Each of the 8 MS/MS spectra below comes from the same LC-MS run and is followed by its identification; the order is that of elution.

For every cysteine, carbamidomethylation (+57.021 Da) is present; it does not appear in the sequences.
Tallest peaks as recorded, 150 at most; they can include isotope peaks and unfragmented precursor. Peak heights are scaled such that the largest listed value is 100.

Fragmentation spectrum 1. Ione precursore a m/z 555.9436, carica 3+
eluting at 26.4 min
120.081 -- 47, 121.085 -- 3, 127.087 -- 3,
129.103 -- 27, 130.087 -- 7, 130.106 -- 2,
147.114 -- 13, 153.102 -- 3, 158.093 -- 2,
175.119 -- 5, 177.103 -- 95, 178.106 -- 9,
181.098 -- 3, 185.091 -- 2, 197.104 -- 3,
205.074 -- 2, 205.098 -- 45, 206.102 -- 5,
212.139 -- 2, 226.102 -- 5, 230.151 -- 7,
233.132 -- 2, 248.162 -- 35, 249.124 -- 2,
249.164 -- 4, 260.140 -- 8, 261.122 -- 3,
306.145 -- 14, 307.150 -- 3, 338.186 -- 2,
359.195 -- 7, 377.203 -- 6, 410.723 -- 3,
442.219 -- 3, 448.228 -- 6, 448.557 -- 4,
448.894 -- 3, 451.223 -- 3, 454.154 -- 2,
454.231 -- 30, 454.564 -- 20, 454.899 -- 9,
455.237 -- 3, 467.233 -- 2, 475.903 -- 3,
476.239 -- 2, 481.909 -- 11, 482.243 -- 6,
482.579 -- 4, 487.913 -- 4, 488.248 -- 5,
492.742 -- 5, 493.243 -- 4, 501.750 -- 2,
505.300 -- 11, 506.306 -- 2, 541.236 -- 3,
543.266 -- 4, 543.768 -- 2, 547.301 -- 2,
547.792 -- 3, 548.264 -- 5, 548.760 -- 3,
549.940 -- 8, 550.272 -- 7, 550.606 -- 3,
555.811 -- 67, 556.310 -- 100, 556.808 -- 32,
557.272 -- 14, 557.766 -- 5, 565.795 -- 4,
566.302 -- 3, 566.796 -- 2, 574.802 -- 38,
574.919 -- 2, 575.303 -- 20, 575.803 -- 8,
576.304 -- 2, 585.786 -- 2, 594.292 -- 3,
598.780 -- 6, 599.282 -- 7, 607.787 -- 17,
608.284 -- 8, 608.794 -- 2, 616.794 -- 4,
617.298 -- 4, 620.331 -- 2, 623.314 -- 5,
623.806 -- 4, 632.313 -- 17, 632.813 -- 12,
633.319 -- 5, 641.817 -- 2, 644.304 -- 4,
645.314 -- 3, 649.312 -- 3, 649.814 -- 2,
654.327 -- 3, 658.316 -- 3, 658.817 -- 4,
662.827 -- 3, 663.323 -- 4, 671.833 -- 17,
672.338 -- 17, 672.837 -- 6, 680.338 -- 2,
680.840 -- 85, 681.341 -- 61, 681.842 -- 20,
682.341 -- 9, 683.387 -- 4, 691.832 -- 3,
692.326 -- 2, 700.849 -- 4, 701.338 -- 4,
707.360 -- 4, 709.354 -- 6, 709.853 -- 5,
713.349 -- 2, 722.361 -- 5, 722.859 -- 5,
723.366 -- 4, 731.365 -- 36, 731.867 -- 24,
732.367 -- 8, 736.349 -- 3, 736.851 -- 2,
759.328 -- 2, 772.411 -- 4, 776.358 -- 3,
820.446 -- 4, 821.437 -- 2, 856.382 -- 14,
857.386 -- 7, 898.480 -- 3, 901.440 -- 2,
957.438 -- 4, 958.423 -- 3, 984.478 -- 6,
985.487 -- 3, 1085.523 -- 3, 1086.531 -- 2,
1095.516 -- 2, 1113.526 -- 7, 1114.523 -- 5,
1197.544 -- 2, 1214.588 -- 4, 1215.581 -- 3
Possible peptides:
  GFTPDGRDLSDKETK (99%)
Modified residues: none
Share of listed intensity explained: 61%
Source protein: Parvalbumin (PVALB, A0A6J0T480)
Residues whose order the peaks leave open: G1-F2, G6-D8
Annotation: 120.081 is Imm-F, 121.085 is Imm-F iso1, 129.103 is y1-H2O, 130.087 is y1-NH3, 130.106 is y1-H2O iso1, 147.114 is y1, 177.103 is a2, 178.106 is a2 iso1, 205.098 is b2, 206.102 is b2 iso1, 230.151 is y2-H2O, 248.162 is y2, 249.124 is internal FT, 249.164 is y2 iso1, 306.145 is b3, 307.150 is b3 iso1, 359.195 is y3-H2O, 377.203 is y3, 410.723 is y7²⁺, 454.231 is y12³⁺, 454.564 is y12³⁺ iso1, 454.899 is y12³⁺ iso2, 455.237 is y12³⁺ iso3, 487.913 is y13³⁺, 488.248 is y13³⁺ iso1, 505.300 is y4, 506.306 is y4 iso1, 541.236 is internal PDGRD, 549.940 is prec-H2O³⁺, 550.272 is prec-H2O³⁺ iso1, 550.606 is prec-H2O³⁺ iso2, 565.795 is y10-H2O²⁺, 566.302 is y10-H2O²⁺ iso1, 574.802 is y10²⁺, 575.303 is y10²⁺ iso1, 575.803 is y10²⁺ iso2, 576.304 is y10²⁺ iso3, 620.331 is y5, 623.314 is y11-H2O²⁺, 623.806 is y11-NH3²⁺, 632.313 is y11²⁺, 632.813 is y11²⁺ iso1, 633.319 is y11²⁺ iso2, 654.327 is internal PDGRDL, 671.833 is y12-H2O²⁺, 672.338 is y12-H2O²⁺ iso1, 672.837 is y12-H2O²⁺ iso2, 680.840 is y12²⁺, 681.341 is y12²⁺ iso1, 681.842 is y12²⁺ iso2, 682.341 is y12²⁺ iso3, 707.360 is y6, 722.361 is y13-H2O²⁺, 722.859 is y13-H2O²⁺ iso1, 723.366 is y13-H2O²⁺ iso2, 731.365 is y13²⁺, 731.867 is y13²⁺ iso1, 732.367 is y13²⁺ iso2, 820.446 is y7

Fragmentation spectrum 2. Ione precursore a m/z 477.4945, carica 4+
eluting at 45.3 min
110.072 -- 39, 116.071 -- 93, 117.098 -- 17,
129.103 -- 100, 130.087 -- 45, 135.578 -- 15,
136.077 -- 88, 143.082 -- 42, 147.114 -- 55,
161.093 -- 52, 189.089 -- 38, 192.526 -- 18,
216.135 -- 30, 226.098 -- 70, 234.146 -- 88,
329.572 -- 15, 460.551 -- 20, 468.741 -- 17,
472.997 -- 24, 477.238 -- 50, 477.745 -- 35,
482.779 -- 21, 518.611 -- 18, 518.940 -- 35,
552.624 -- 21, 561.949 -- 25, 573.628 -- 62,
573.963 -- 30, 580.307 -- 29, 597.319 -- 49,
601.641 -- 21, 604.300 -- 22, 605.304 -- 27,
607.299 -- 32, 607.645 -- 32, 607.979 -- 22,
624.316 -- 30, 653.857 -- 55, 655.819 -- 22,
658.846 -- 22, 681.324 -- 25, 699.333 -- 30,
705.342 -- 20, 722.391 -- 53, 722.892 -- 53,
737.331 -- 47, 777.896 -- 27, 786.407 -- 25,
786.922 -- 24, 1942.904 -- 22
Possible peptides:
  STM[+15.9949]QHLNDRLANYLSK (99%)
Modified residues: oxidation on M3
Share of listed intensity explained: 54%
Source protein: Keratin, type I cytoskeletal 15-like (LOC110074853, A0ABM5GRS4)
Residues whose order the peaks leave open: N7-D8, R9-N12, Y13-L14
Annotation: 110.072 is Imm-H, 129.103 is y1-H2O, 130.087 is y1-NH3, 136.077 is Imm-Y, 147.114 is y1, 161.093 is a2, 189.089 is b2, 216.135 is y2-H2O, 234.146 is y2, 472.997 is prec-H2O⁴⁺, 482.779 is y8²⁺, 573.628 is y14³⁺, 573.963 is y14³⁺ iso1, 597.319 is y10²⁺, 607.299 is y15³⁺, 653.857 is y11²⁺, 699.333 is b12²⁺, 722.391 is y12²⁺, 722.892 is y12²⁺ iso1, 777.896 is y13-NH3²⁺, 786.407 is y13²⁺

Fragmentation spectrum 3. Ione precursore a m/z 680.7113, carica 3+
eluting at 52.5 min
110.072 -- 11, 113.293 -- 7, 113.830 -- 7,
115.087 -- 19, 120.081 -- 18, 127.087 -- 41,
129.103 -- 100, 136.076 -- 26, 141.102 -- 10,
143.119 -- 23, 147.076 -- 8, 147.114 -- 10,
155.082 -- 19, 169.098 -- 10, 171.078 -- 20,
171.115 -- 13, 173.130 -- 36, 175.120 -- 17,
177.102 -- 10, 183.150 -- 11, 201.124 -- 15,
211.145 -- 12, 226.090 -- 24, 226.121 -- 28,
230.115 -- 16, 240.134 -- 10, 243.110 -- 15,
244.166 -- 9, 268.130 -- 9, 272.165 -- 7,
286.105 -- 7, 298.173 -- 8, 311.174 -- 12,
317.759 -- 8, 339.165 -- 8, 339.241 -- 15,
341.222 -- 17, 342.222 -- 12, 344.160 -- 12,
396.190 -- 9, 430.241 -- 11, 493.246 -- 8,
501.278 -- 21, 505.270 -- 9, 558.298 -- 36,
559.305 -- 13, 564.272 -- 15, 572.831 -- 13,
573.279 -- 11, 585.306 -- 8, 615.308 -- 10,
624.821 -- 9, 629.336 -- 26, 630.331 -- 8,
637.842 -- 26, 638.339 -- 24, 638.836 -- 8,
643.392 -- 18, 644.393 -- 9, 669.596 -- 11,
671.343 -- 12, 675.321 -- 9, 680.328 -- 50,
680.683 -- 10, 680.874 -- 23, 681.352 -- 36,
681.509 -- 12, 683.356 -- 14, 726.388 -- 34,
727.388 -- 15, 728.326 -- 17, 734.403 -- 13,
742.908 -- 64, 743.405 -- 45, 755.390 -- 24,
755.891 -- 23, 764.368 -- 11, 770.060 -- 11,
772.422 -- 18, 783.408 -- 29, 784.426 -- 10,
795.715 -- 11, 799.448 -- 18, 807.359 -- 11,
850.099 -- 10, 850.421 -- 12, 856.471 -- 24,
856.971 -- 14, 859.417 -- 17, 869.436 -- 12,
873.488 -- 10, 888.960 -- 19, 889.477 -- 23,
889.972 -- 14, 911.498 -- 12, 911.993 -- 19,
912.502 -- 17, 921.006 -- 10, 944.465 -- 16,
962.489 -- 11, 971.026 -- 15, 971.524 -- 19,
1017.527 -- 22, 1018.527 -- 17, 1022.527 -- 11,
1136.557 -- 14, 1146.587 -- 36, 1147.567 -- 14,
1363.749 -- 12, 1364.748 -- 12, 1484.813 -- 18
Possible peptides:
  VTQNLPLKEGSTENQLLR (99%)
Modified residues: none
Share of listed intensity explained: 30%
Source protein: Heterogeneous nuclear ribonucleoprotein U-like protein 2 isoform X1 (HNRNPUL2, A0ABM5F445)
Residues whose order the peaks leave open: P6-L7, G10-S11, T12-E13, N14-L17
Annotation: 173.130 is a2, 175.120 is y1, 201.124 is b2, 311.174 is b3-H2O, 339.241 is internal PLK, 344.160 is internal TQN, 629.336 is y11-NH3²⁺, 637.842 is y11²⁺, 638.339 is y11²⁺ iso1, 638.836 is y11²⁺ iso2, 643.392 is y5, 644.393 is y5 iso1, 734.403 is y13-NH3²⁺, 742.908 is y13²⁺, 743.405 is y13²⁺ iso1, 799.448 is y14²⁺, 856.471 is y15²⁺, 856.971 is y15²⁺ iso1, 873.488 is y7, 911.498 is y16-H2O²⁺, 911.993 is y16-NH3²⁺, 912.502 is y16-NH3²⁺ iso1, 971.026 is y17²⁺, 971.524 is y17²⁺ iso1, 1017.527 is y9, 1018.527 is y9 iso1, 1146.587 is y10, 1484.813 is y13

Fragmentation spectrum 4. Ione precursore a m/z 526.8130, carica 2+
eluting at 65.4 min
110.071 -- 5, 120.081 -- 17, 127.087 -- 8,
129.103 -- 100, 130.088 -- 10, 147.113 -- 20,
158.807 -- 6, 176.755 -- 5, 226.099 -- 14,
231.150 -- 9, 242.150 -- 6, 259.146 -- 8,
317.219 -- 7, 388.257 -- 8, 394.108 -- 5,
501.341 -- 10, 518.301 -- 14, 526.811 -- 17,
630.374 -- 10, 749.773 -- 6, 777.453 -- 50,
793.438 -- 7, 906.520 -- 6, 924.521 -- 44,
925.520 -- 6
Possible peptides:
  KFFELAGLK (99%)
Modified residues: none
Share of listed intensity explained: 79%
Source protein: Parvalbumin (PVALB, A0A6J0T480)
Residues whose order the peaks leave open: F3-E4, G7-L8
Annotation: 120.081 is Imm-F, 129.103 is y1-H2O, 130.088 is y1-NH3, 147.113 is y1, 242.150 is internal LAG, 259.146 is b2-NH3, 317.219 is y3, 388.257 is y4, 501.341 is y5, 518.301 is prec-NH3²⁺, 526.811 is prec²⁺, 777.453 is y7, 924.521 is y8, 925.520 is y8 iso1

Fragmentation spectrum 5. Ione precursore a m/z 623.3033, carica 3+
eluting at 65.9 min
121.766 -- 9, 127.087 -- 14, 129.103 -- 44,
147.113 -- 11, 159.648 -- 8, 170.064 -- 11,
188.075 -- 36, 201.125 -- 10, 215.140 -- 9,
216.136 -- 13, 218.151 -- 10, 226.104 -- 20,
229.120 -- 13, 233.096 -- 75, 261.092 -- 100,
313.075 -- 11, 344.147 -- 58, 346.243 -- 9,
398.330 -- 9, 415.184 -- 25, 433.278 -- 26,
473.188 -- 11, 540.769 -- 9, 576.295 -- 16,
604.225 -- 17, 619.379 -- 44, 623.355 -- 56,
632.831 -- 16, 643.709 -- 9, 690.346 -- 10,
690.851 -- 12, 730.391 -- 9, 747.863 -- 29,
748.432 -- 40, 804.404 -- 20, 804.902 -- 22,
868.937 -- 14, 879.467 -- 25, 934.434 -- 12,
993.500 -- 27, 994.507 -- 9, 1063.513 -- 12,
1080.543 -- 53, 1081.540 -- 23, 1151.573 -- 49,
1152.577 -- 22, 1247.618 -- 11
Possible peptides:
  MEIDDLASNMESVSKAK (99%)
Modified residues: none
Share of listed intensity explained: 81%
Residues whose order the peaks leave open: S12-V13
Annotation: 129.103 is y1-H2O, 147.113 is y1, 201.125 is y2-NH3, 216.136 is internal SK, 218.151 is y2, 229.120 is internal ID, 233.096 is a2, 261.092 is b2, 344.147 is internal IDD, 346.243 is y3, 415.184 is internal DDLA, 433.278 is y4, 473.188 is internal EIDD, 540.769 is y10²⁺, 576.295 is y11²⁺, 604.225 is b5, 619.379 is y6, 632.831 is y12²⁺, 690.346 is y13²⁺, 690.851 is y13²⁺ iso1, 747.863 is y14²⁺, 748.432 is y7, 804.404 is y15²⁺, 804.902 is y15²⁺ iso1, 868.937 is y16²⁺, 879.467 is y8, 993.500 is y9, 994.507 is y9 iso1, 1063.513 is y10-NH3, 1080.543 is y10, 1081.540 is y10 iso1, 1151.573 is y11, 1152.577 is y11 iso1, 1247.618 is y12-NH3

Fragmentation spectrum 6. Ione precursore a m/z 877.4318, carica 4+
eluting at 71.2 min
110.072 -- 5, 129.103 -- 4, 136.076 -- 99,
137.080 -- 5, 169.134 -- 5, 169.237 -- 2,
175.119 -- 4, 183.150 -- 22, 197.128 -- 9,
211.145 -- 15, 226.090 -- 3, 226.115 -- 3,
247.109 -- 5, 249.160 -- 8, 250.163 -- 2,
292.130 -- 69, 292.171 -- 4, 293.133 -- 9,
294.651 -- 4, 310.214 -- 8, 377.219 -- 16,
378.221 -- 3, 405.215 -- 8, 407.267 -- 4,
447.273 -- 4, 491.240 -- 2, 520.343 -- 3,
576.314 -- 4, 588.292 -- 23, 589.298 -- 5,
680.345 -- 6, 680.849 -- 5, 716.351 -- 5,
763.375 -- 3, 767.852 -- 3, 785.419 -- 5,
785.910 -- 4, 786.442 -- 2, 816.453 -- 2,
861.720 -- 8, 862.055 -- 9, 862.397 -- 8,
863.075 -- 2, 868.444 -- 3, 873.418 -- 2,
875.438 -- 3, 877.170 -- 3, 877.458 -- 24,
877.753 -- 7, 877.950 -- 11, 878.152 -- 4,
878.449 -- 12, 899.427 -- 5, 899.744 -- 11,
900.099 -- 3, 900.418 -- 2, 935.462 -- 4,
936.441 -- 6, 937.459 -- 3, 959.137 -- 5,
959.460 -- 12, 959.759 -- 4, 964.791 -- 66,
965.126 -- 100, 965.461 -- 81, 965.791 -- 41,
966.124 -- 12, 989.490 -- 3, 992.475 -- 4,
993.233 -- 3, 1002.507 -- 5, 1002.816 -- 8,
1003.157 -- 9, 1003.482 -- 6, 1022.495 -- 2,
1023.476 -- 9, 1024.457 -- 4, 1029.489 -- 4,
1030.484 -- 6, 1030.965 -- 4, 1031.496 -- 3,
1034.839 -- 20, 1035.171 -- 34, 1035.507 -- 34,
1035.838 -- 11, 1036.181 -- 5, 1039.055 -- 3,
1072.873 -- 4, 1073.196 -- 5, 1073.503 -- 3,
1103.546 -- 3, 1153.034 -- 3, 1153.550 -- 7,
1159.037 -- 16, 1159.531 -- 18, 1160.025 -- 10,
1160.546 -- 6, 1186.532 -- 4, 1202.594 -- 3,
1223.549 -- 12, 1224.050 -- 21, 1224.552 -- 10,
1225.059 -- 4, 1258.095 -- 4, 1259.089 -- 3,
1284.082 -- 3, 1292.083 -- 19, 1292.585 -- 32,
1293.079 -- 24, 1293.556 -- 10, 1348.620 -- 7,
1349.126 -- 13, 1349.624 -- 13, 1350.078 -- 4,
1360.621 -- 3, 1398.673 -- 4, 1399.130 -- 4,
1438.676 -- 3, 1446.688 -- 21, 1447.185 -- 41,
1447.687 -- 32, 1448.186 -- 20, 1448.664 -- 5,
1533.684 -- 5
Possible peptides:
  AGYIPIPVIHEGAENRQQPSYYSGYQPGMQR (99%)
Modified residues: none
Share of listed intensity explained: 77%
Source protein: BAG family molecular chaperone regulator 3 (BAG3, A0A6J0T4C0)
Residues whose order the peaks leave open: A1-Y3, P5-I6, P7-V8, G12-E14, N15-Q18, P19-Y21, G24-Y25, G28-Q30
Annotation: 110.072 is Imm-H, 136.076 is Imm-Y, 137.080 is Imm-Y iso1, 169.134 is internal PV-CO, 175.119 is y1, 183.150 is internal IP-CO, 197.128 is internal PV, 211.145 is internal IP, 292.130 is b3, 293.133 is b3 iso1, 294.651 is y5²⁺, 310.214 is internal IPV, 377.219 is a4, 378.221 is a4 iso1, 405.215 is b4, 407.267 is internal PIPV, 447.273 is internal PVIH, 491.240 is y4, 576.314 is internal PVIHE, 588.292 is y5, 589.298 is y5 iso1, 716.351 is y6, 861.720 is y22³⁺, 862.055 is y22³⁺ iso1, 862.397 is y22³⁺ iso2, 899.427 is y23³⁺, 936.441 is y8, 964.791 is y25³⁺, 965.126 is y25³⁺ iso1, 965.461 is y25³⁺ iso2, 965.791 is y25³⁺ iso3, 1023.476 is y9, 1030.484 is y17²⁺, 1034.839 is y27³⁺, 1035.171 is y27³⁺ iso1, 1035.507 is y27³⁺ iso2, 1035.838 is y27³⁺ iso3, 1159.037 is y20²⁺, 1159.531 is y20²⁺ iso1, 1160.025 is y20²⁺ iso2, 1186.532 is y10, 1223.549 is y21²⁺, 1224.050 is y21²⁺ iso1, 1224.552 is y21²⁺ iso2, 1225.059 is y21²⁺ iso3, 1292.083 is y22²⁺, 1292.585 is y22²⁺ iso1, 1293.079 is y22²⁺ iso2, 1348.620 is y23²⁺, 1349.126 is y23²⁺ iso1, 1349.624 is y23²⁺ iso2, 1446.688 is y25²⁺, 1447.185 is y25²⁺ iso1, 1447.687 is y25²⁺ iso2, 1448.186 is y25²⁺ iso3, 1533.684 is y13

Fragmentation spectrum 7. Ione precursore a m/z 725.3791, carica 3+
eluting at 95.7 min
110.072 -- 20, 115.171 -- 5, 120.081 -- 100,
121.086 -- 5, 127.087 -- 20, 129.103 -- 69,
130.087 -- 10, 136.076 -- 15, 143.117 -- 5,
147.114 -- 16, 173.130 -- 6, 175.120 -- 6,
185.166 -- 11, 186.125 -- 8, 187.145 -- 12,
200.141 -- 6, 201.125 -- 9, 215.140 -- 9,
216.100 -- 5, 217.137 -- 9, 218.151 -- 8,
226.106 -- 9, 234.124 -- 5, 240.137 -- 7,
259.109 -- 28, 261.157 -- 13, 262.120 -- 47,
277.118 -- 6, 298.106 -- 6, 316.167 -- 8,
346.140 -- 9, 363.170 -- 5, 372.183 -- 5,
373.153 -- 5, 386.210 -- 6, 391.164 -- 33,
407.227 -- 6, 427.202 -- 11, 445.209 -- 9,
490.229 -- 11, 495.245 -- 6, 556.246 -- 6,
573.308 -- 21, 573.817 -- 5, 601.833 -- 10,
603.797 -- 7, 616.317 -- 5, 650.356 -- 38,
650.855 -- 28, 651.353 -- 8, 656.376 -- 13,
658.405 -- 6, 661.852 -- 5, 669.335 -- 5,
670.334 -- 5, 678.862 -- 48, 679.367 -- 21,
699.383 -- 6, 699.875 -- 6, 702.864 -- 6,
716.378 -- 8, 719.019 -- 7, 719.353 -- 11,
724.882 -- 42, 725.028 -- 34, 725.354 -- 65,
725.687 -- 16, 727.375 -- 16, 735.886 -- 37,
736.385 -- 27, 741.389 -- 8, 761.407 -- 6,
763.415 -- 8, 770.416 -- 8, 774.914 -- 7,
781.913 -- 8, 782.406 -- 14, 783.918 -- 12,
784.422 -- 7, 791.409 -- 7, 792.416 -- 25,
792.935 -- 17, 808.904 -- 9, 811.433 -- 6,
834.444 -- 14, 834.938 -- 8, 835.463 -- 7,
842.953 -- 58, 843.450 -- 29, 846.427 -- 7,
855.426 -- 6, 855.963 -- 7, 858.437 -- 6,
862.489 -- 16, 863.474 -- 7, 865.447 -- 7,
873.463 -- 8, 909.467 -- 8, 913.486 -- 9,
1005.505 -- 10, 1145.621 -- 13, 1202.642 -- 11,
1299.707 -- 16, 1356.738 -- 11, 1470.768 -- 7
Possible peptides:
  [+42.0106]-SFNVTLNGPGPWGFRLQGGK (99%)
Modified residues: acetylation on the N-terminus
Share of listed intensity explained: 59%
Source protein: LIM domain-binding protein 3 isoform X1 (LDB3, A0A6J0ULN4)
Residues whose order the peaks leave open: S1-F2, P11-W12, G13-F14, R15-Q17
Annotation: 120.081 is Imm-F, 121.086 is Imm-F iso1, 129.103 is y1-H2O, 130.087 is y1-NH3, 147.114 is y1, 173.130 is internal VT-CO, 186.125 is y2-H2O, 187.145 is internal TL-CO, 201.125 is internal VT, 215.140 is internal TL, 234.124 is internal FN-CO, 259.109 is b2-H2O, 261.157 is y3, 262.120 is internal FN, 277.118 is b2, 363.170 is a3, 372.183 is y4-NH3, 373.153 is b3-H2O, 391.164 is b3, 490.229 is b4, 573.308 is y10²⁺, 601.833 is y11²⁺, 650.356 is y12²⁺, 650.855 is y12²⁺ iso1, 651.353 is y12²⁺ iso2, 658.405 is y6, 678.862 is y13²⁺, 679.367 is y13²⁺ iso1, 727.375 is y14-NH3²⁺, 735.886 is y14²⁺, 736.385 is y14²⁺ iso1, 783.918 is y15-NH3²⁺, 784.422 is y15-NH3²⁺ iso1, 792.416 is y15²⁺, 834.444 is y16-NH3²⁺, 842.953 is y16²⁺, 843.450 is y16²⁺ iso1, 862.489 is y8, 1005.505 is b19-H2O²⁺, 1145.621 is y10, 1202.642 is y11, 1299.707 is y12, 1356.738 is y13, 1470.768 is y14

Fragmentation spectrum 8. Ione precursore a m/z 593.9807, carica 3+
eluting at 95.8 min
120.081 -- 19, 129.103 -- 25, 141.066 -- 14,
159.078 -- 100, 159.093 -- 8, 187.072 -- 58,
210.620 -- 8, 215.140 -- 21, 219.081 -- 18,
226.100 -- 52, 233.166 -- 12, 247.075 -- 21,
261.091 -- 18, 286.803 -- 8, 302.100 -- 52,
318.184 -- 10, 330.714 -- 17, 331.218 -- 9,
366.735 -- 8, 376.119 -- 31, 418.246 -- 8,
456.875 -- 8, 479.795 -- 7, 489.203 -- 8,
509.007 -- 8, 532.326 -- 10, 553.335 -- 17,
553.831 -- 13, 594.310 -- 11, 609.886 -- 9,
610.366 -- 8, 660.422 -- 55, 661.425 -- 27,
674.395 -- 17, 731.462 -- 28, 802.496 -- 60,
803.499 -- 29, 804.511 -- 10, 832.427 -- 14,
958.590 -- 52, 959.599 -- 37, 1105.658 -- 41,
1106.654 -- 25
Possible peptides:
  DADMEIFGVAAPFLRK (99%)
Modified residues: none
Share of listed intensity explained: 77%
Source protein: Myosin-3 (LOC110075072, A0ABM5FM89)
Residues whose order the peaks leave open: D1-A2, E5-I6, G8-V9, P12-K16
Annotation: 120.081 is Imm-F, 129.103 is y1-H2O, 159.078 is a2, 187.072 is b2, 219.081 is internal DM-CO, 247.075 is internal DM, 261.091 is internal ME, 302.100 is b3, 318.184 is internal IFG, 330.714 is y5²⁺, 331.218 is y5²⁺ iso1, 376.119 is internal DME, 479.795 is y9²⁺, 489.203 is internal DMEI, 553.335 is y10²⁺, 660.422 is y5, 661.425 is y5 iso1, 674.395 is y12²⁺, 731.462 is y6, 802.496 is y7, 803.499 is y7 iso1, 958.590 is y9, 959.599 is y9 iso1, 1105.658 is y10, 1106.654 is y10 iso1

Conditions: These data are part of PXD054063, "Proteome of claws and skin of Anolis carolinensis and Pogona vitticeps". The study covers Anolis carolinensis and Pogona vitticeps. Experimental condition: material: back skin. Proteins were subjected to digestion with trypsin. Precursors were fragmented using HCD; instrument: Orbitrap Exploris 480.